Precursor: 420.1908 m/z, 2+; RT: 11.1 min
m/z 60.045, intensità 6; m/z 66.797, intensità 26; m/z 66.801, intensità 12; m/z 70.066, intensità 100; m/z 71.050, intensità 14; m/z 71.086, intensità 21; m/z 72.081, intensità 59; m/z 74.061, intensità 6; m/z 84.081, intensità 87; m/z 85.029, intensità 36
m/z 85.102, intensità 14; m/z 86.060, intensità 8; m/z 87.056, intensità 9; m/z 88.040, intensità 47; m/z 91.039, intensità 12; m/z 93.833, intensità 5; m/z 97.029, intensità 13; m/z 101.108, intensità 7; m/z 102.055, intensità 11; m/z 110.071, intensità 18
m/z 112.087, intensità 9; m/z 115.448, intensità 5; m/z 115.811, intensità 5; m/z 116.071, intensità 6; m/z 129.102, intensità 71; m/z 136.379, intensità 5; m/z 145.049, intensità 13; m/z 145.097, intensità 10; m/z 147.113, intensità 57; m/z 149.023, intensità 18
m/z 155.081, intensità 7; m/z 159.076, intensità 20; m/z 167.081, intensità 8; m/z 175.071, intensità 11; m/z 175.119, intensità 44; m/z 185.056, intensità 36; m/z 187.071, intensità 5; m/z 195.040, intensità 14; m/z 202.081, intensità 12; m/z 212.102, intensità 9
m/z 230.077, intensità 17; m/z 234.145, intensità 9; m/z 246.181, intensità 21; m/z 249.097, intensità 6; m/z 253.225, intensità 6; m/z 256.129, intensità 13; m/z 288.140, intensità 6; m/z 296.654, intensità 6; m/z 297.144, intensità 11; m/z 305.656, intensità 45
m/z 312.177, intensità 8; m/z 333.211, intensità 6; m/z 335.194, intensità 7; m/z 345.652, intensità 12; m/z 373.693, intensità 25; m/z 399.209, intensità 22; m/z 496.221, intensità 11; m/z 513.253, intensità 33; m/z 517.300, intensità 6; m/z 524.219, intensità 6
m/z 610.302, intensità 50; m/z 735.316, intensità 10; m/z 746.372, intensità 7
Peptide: DNPNSHR
Certainty: 95%
Modifications: none; Molecular formula: C32H50N14O13; Intensity explained: 37%; Bond coverage: 5 of 6; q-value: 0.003; Protein: Laminin subunit beta 2 (LAMB2, A0A8I3Q3S5); Location: 153-159; Species: Canis lupus; Precursor neutral mass: 838.367 Da; Residues the ladder does not order: D1-N2
Fragment annotation:
  175.119 y_1
  312.177 y_2
  399.209 y_3
  513.253 y_4
  610.302 y_5
  305.656 y_5^2
  230.077 b_2
  496.221 y_4-17
  296.654 y_5-18^2
  297.144 y_5-17^2
  88.040 a_1
  202.081 a_2
  60.045 Imm-S
  70.066 Imm-P
  87.056 Imm-N
  110.071 Imm-H
  112.087 Imm-R-17

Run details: Organism: Canis lupus familiaris. Sample details: strain: adipose-derived mesenchymal stem cells; material: secretome (conditioned culture medium); health: healthy donor; medium: serum-free DMEM low glucose, 48 h; extract: TCA/deoxycholate protein precipitation, trypsin digest. Proteolysis: trypsin. Data acquired on Q Exactive Plus.